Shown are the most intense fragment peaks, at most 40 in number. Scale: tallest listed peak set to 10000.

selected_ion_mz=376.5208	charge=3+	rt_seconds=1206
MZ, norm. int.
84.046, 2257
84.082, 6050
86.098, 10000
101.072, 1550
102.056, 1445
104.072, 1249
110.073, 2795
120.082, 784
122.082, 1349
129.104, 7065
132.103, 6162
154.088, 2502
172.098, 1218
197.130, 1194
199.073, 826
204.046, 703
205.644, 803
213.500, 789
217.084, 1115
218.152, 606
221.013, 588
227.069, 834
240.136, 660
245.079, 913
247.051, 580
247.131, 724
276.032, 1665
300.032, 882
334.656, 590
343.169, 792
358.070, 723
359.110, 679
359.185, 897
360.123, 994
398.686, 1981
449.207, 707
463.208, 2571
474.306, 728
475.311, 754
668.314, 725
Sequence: KEDASHQEAL
Assignment confidence: good
Other possibilities: n/a
PTMs: none | Elemental formula: C46H74N14O19 | Observed mass: 1126.541 Da | Order taken from the database: K1-H6
Peaks accounted for: [(86.098, "Imm-L/I"), (132.103, "y1"), (84.082, "Imm-K-NH3"), (110.073, "Imm-H"), (463.208, "b8++"), (84.046, "Imm-E-H2O"), (398.686, "b7++"), (101.072, "Imm-Q"), (102.056, "Imm-E"), (240.136, "b2-H2O"), (334.656, "b6++")]

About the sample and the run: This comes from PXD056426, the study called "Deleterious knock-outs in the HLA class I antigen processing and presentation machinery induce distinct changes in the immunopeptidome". The biological material was derived from Homo sapiens. Sample details: strain: HAP1; material: cultured cells; extract: HLA class I immunopeptides (W6/32 immunoprecipitation). Protease treatment was omitted before the peptides were measured. Mass spectrometer Q Exactive HF, fragmentation HCD.